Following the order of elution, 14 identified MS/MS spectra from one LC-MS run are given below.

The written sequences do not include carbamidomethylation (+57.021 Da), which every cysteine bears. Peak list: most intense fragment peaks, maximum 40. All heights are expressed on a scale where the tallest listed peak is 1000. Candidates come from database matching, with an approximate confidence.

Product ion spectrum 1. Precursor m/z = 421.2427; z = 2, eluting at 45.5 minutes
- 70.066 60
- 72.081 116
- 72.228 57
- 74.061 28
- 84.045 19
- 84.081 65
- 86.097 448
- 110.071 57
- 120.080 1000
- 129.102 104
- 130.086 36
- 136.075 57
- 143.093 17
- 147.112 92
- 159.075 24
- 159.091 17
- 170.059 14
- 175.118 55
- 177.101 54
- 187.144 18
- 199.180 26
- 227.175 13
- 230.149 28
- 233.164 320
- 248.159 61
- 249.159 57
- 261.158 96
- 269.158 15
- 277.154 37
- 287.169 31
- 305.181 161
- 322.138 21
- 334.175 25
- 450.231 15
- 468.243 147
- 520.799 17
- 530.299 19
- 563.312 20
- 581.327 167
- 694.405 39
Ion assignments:
- 120.080: imm. F
- 86.097: imm. L/I
- 233.164: a2
- 581.327: y5
- 305.181: y3
- 468.243: y4
- 129.102: y1-H2O
- 261.158: b2
- 147.112: y1
- 84.081: imm. K-NH3
- 248.159: y2
- 136.075: imm. Y
- 249.159: LY-CO internal
- 694.405: y6
- 277.154: LY internal
- 130.086: y1-NH3
- 287.169: y3-H2O
- 230.149: y2-H2O
- 74.061: imm. T
- 199.180: LL-CO internal
- 334.175: LYG internal
- 159.075: GT internal
- 322.138: YGT internal
- 563.312: y5-H2O
- 450.231: y4-H2O
- 227.175: LL internal
Candidate: FLLYGTK
Estimated confidence: near certain
From protein: Putative Aminomethyltransferase, glycine cleavage system T protein (NITMOv2_0944, A0A0K2G8U3)

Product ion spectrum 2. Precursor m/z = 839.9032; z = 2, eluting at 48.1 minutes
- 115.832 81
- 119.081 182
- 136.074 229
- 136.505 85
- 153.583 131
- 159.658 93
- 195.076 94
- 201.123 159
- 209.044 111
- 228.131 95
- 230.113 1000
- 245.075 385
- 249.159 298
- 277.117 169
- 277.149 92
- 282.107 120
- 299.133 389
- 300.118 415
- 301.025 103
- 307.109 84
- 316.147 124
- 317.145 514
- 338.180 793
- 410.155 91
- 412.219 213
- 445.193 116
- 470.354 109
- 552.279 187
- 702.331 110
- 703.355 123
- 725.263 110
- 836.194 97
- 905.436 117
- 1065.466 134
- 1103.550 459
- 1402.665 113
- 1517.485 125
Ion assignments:
- 338.180: y2
- 1103.550: y9
- 300.118: PSD internal
- 249.159: a2
- 136.074: imm. Y
- 552.279: y9++
- 703.355: y5
- 282.107: PSD-H2O internal
- 1402.665: y12
Candidate: YLPSDPTTTHLDYR
Estimated confidence: very likely
From protein: DUF3592 domain-containing protein (NITMOv2_1064, A0A0K2G981)

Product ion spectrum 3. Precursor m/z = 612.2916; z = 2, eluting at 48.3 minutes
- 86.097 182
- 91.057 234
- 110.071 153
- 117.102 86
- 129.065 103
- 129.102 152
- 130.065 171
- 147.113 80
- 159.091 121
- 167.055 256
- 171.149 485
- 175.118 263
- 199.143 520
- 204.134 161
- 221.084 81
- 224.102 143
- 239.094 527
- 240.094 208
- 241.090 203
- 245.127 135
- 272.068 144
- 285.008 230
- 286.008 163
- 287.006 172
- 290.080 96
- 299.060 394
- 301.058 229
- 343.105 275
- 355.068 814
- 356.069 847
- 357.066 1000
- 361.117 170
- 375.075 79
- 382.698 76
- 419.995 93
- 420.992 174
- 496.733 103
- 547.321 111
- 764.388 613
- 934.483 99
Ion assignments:
- 764.388: y6
- 343.105: b3-H2O
- 175.118: y1
- 86.097: imm. L/I
- 361.117: b3
- 272.068: b2-H2O
- 934.483: y8
- 290.080: b2
- 382.698: y6++
Candidate: ECAVPYLTDR
Estimated confidence: very likely
From protein: Glycosyltransferase 2-like domain-containing protein (NITMOv2_3506, A0A0K2GG16)

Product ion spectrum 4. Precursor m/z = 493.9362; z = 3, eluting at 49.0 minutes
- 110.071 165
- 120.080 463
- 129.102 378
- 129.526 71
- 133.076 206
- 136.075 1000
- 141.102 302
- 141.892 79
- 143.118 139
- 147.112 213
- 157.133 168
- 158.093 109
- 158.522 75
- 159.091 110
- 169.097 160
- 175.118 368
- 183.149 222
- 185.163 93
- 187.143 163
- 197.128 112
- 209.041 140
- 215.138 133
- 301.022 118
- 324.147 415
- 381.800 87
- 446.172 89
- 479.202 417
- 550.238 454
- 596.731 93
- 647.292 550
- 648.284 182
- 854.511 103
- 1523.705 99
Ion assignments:
- 136.075: imm. Y
- 647.292: y6
- 550.238: y5
- 479.202: y4
- 324.147: y6++
- 175.118: y1
- 141.102: PA-CO internal
- 187.143: LT-CO internal
- 169.097: PA internal
- 215.138: LT internal
- 197.128: LT-H2O internal
- 158.093: y1-NH3
Candidate: IKLTLTYPASCGR
Estimated confidence: very likely
From protein: Peroxiredoxin (bcp3, A0A0K2GCR5)

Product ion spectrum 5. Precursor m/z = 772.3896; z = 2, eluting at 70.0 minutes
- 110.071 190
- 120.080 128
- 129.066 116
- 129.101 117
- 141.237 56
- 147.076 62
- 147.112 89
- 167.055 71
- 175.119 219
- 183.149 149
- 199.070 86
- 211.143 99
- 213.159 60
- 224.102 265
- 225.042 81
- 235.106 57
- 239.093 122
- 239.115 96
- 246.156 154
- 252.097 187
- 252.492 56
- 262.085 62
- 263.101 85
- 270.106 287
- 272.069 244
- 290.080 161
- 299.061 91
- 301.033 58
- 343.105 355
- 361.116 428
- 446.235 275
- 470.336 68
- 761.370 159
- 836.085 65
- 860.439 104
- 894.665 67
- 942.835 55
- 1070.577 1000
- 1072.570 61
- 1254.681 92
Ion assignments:
- 1070.577: y10
- 361.116: b3
- 343.105: b3-H2O
- 446.235: y4
- 272.069: b2-H2O
- 175.119: y1
- 290.080: b2
- 761.370: y7
- 246.156: y2
- 183.149: LP-CO internal
- 860.439: y8
- 211.143: LP internal
- 1254.681: y12
- 262.085: a2
- 213.159: IV internal
Candidate: ECALPIVSLDAEAR
Estimated confidence: near certain
From protein: histidine kinase (NITMOv2_0513, A0A0K2G7X2)

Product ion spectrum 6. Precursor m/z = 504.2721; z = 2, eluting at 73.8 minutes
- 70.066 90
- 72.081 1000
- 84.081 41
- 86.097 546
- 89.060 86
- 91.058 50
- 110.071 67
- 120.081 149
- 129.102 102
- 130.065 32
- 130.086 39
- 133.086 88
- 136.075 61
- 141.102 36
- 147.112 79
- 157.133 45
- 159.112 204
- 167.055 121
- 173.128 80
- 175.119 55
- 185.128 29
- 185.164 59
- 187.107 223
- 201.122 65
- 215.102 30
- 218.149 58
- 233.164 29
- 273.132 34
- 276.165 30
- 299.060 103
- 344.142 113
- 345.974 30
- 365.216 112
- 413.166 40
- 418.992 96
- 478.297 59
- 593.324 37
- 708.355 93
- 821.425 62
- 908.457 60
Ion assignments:
- 72.081: imm. V
- 86.097: imm. L/I
- 187.107: b2
- 159.112: a2
- 120.081: imm. F
- 344.142: LDD internal
- 365.216: y3
- 129.102: y1-H2O
- 708.355: y6
- 147.112: y1
- 201.122: y2-NH3
- 821.425: y7
- 908.457: y8
- 478.297: y4
- 218.149: y2
- 84.081: imm. K-NH3
- 130.086: y1-NH3
- 593.324: y5
Candidate: VSLDDLFAK
Estimated confidence: near certain
From protein: Translation initiation factor IF-2 (infB, A0A0K2GJQ7)

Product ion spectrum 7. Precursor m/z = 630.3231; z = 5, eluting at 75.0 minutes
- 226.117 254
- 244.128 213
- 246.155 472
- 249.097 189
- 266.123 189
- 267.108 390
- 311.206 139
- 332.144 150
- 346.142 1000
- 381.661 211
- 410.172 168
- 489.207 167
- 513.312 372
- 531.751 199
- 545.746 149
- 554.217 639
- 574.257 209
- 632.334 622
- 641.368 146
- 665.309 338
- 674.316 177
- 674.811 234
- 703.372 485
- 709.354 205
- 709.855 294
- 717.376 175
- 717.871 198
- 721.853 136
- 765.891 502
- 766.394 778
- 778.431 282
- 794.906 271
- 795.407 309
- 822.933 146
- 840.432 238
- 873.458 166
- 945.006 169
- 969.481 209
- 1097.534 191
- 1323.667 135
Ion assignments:
- 346.142: b6++
- 554.217: b5
- 632.334: y6
- 703.372: y7
- 246.155: y2
- 267.108: b2
- 665.309: b14-H2O++
- 795.407: y14++ isotope
- 794.906: y14++
- 840.432: y8
- 381.661: b7++
- 969.481: y9
- 574.257: b12++
- 717.871: y13-NH3++
- 1097.534: y10
- 249.097: b2-H2O
- 266.123: HQ internal
- 674.316: b14++
- 717.376: y13-H2O++
- 410.172: b8++
- 489.207: b10++
- 545.746: b11++
- 721.853: b15-H2O++
Candidate: HESAEHAGTGLGLSIVHQIIQEHAGTVEAR
Estimated confidence: near certain
From protein: histidine kinase (NITMOv2_1387, A0A0K2GAB1)

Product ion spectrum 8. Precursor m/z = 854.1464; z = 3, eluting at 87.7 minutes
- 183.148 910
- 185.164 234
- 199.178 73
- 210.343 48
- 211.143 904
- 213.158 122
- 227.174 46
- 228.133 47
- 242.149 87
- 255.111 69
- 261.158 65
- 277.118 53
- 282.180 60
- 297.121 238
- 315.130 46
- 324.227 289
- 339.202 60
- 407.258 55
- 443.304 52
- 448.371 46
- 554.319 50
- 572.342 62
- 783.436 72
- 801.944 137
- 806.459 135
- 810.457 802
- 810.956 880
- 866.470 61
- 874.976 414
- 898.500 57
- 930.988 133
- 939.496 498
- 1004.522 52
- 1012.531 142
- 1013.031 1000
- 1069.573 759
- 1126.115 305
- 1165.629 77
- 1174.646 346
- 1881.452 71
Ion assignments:
- 1013.031: y17++
- 183.148: PL-CO internal
- 211.143: PL internal
- 810.956: y14++ isotope
- 810.457: y14++
- 1069.573: y18++
- 939.496: y16++
- 874.976: y15++
- 1174.646: y20++
- 1126.115: y19++
- 324.227: PLL internal
- 185.164: a2
- 1012.531: y9
- 801.944: y14-NH3++
- 930.988: y16-NH3++
- 213.158: b2
- 242.149: QL internal
- 1165.629: y20-H2O++
- 199.178: LL-CO internal
- 261.158: LF internal
- 866.470: y15-NH3++
- 339.202: PQL internal
- 277.118: FE internal
- 1004.522: y17-NH3++
- 228.133: NL internal
- 227.174: LL internal
Candidate: LVPLLFEEPQLIRPAFGTHNLR
Estimated confidence: very likely
From protein: Bifunctional protein PutA (putA, A0A0K2GCA8)

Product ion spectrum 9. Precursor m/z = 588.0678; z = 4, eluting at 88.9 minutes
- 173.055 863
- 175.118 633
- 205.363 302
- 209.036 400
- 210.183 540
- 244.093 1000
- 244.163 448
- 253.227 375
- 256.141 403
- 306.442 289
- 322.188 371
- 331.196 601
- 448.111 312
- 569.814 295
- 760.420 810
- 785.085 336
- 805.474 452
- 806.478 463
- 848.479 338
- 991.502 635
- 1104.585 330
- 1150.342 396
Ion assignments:
- 244.093: b3
- 173.055: b2
- 760.420: y8
- 991.502: b11
- 331.196: y3
- 244.163: y2
- 1104.585: b12
Candidate: DGAILANHAAGIVVGMVGTATVSPK
Estimated confidence: very likely
From protein: D-beta-D-heptose 7-phosphate kinase, domain I of bifunctional protein HldE (rfaEa, A0A0K2GFG7)

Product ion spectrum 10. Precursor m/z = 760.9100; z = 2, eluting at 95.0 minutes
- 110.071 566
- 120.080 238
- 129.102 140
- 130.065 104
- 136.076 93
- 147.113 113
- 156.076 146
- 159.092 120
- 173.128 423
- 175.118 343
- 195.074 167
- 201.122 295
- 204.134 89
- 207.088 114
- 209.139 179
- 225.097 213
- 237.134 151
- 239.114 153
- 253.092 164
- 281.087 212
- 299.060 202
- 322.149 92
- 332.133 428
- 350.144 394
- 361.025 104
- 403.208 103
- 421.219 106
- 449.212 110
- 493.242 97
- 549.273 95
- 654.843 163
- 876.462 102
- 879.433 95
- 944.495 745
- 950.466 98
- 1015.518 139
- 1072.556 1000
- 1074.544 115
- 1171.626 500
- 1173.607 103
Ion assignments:
- 173.128: a2
- 201.122: b2
- 129.102: y1-H2O
- 147.113: y1
- 950.466: y8
- 493.242: y4
- 879.433: y7
Candidate: SIVGTLALCLMQSK
Estimated confidence: very likely
From protein: 3-deoxy-D-manno-octulosonic acid transferase (waaA, A0A0K2GG61)

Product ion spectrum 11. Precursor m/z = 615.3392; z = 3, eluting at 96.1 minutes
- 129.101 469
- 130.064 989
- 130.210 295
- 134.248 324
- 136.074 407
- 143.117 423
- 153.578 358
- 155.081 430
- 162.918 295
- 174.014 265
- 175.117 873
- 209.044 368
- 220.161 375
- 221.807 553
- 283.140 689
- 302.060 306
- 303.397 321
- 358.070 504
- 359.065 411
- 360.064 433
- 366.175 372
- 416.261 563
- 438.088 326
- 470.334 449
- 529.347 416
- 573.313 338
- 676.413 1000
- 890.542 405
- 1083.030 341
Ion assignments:
- 676.413: y5
- 175.117: y1
- 283.140: PGQ internal
- 416.261: y3
- 529.347: y4
- 890.542: y7
Candidate: QMLDLAPGQTLFLIQR
Estimated confidence: very likely
From protein: Uncharacterized protein (NITMOv2_3176, A0A0K2GF38)

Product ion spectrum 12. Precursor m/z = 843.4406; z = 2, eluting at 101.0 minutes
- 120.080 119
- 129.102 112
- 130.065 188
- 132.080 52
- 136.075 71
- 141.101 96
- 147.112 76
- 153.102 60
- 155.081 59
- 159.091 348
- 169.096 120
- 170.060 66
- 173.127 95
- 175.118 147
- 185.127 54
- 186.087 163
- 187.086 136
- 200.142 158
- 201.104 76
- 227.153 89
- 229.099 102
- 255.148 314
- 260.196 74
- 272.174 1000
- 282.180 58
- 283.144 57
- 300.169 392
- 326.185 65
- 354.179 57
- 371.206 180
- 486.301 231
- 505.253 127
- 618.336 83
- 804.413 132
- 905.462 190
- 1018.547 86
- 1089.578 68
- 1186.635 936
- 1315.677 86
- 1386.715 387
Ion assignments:
- 272.174: a2
- 1186.635: y10
- 300.169: b2
- 1386.715: y12
- 159.091: imm. W
- 905.462: y7
- 371.206: b3
- 175.118: y1
- 804.413: y6
- 505.253: y4
- 169.096: PA internal
- 141.101: PA-CO internal
- 1315.677: y11
- 1018.547: y8
- 618.336: y5
- 1089.578: y9
- 282.180: PAL internal
- 185.127: IA internal
Candidate: WIAEPALTWIGLCR
Estimated confidence: near certain
From protein: Putative Helicase (C-terminal) (NITMOv2_2415, A0A0K2GCZ6)

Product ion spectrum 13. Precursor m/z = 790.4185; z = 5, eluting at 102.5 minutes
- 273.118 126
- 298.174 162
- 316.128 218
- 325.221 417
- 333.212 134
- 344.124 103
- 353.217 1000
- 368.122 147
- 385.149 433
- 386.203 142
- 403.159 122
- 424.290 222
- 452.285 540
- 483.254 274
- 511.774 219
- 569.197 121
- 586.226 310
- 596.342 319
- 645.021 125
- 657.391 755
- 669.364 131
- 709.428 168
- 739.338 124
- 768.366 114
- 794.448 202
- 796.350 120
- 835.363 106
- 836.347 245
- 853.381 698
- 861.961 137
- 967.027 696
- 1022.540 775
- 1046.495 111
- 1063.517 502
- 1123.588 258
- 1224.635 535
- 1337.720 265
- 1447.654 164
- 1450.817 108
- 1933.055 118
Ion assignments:
- 353.217: VPGV internal
- 1022.540: y9
- 657.391: y6
- 853.381: b9
- 967.027: y18++
- 452.285: PGVVV internal
- 1224.635: y11
- 1063.517: b11
- 385.149: WES-H2O internal
- 596.342: PLSGQL internal
- 586.226: PMDGAN internal
- 483.254: PLSGQ internal
- 1337.720: y12
- 1123.588: y10
- 511.774: y9++
- 316.128: WE internal
- 794.448: y7
- 1447.654: b14-H2O
- 298.174: PLS internal
- 386.203: LSGQ internal
- 861.961: y16++
- 333.212: y3
- 669.364: y12++
- 273.118: SGQ internal
- 645.021: y18+++
- 739.338: b8
- 403.159: WES internal
- 1933.055: y18
- 1046.495: b11-NH3
- 344.124: PMD internal
Candidate: GPIPMDGANPIWESVPGVVVPLSGQLITTPMHPNISVK
Estimated confidence: very likely
From protein: Putative Nitrite oxidoreductase, membrane subunit (NITMOv2_3624, A0A0K2GGE5)

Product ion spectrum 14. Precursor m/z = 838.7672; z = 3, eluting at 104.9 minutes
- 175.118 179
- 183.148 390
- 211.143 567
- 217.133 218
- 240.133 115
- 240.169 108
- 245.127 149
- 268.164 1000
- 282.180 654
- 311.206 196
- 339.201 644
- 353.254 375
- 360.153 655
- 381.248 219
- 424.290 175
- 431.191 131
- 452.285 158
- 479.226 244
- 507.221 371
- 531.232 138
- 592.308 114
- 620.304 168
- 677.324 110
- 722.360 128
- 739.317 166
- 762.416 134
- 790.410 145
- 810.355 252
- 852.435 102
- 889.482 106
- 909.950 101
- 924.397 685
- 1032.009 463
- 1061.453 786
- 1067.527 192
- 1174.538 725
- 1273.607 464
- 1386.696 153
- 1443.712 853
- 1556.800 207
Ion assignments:
- 268.164: PAV internal
- 1443.712: y13
- 1061.453: y9
- 1174.538: y10
- 924.397: y8
- 360.153: PFD internal
- 282.180: b3
- 339.201: PAVA internal
- 211.143: b2
- 1273.607: y11
- 1032.009: y18++
- 183.148: a2
- 353.254: a4
- 507.221: PFDF internal
- 810.355: y7
- 381.248: b4
- 217.133: PF-CO internal
- 1556.800: y14
- 1067.527: y19++
- 175.118: y1
- 424.290: a5
- 620.304: PFDFI internal
- 739.317: y6
- 452.285: b5
- 1386.696: y12
- 245.127: PF internal
- 531.232: y9++
- 431.191: APFD internal
- 722.360: y13++
- 677.324: PFDFIG internal
- 852.435: y15++
- 909.950: y16++
Candidate: LPAVAPFDFIGLVLHNASTNMMR
Estimated confidence: near certain
From protein: Sigma-54 dependent transcriptional regulator (NITMOv2_0015, A0A0K2G6I8)

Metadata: The sample derives from Nitrospira moscoviensis. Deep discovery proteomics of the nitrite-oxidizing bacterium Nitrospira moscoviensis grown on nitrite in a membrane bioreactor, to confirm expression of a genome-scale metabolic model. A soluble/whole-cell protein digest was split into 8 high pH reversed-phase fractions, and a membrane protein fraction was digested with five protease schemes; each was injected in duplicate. Sample conditions: run type: fraction series; strain: M-1; genome: NZ_CP011801.1; material: cells; medium: NOB mineral salts medium with nitrite; setting: membrane bioreactor, steady state; extract: soluble protein fraction, high pH reversed-phase fractionated; fraction: high pH fraction 8. The protein sample was treated with trypsin for digestion. Instrument of acquisition: Q Exactive.